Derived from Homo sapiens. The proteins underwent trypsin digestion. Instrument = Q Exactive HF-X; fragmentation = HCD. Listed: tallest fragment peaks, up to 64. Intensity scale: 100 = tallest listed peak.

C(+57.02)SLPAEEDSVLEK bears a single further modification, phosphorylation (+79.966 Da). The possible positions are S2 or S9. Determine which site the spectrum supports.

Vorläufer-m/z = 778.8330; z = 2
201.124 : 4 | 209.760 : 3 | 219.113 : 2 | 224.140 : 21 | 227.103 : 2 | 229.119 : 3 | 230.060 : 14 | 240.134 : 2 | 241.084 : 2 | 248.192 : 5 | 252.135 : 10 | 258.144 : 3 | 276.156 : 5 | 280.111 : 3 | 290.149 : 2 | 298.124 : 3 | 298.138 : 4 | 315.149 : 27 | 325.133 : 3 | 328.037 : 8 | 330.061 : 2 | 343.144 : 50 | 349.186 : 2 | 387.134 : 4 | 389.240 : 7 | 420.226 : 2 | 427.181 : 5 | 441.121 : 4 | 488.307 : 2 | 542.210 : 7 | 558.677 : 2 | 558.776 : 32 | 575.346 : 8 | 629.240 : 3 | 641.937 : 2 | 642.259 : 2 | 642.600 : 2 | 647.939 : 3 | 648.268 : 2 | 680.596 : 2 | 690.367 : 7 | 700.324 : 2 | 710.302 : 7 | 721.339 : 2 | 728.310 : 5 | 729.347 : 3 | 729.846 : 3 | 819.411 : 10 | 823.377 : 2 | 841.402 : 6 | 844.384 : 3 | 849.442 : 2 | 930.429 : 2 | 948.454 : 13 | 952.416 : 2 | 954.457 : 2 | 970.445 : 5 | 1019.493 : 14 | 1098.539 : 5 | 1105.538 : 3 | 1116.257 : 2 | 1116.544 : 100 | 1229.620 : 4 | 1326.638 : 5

The modification sits at S2, so the peptide is C(+57.02)S(+79.97)LPAEEDSVLEK. What is seen for y(10)++ at 558.776, y(9) at 1019.493 and y(10) at 1116.544 fits S2 and does not fit S9.

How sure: 99%
Assigned peaks:
b(2)-H3PO4	230.06
y(2)-H2O	258.14
y(2)	276.16
int PAE	298.14
b(2)	328.04
b(3)-H3PO4	343.14
y(3)	389.24
int PAEE	427.18
b(3)	441.12
y(4)	488.31
int PAEED	542.21
y(10)++	558.78
y(5)	575.35
int PAEEDS	629.24
y(6)	690.37
parent-H3PO4++	729.85
y(7)	819.41
y(8)	948.45
y(9)	1019.49
y(10)-H2O	1098.54
y(10)	1116.54
y(11)	1229.62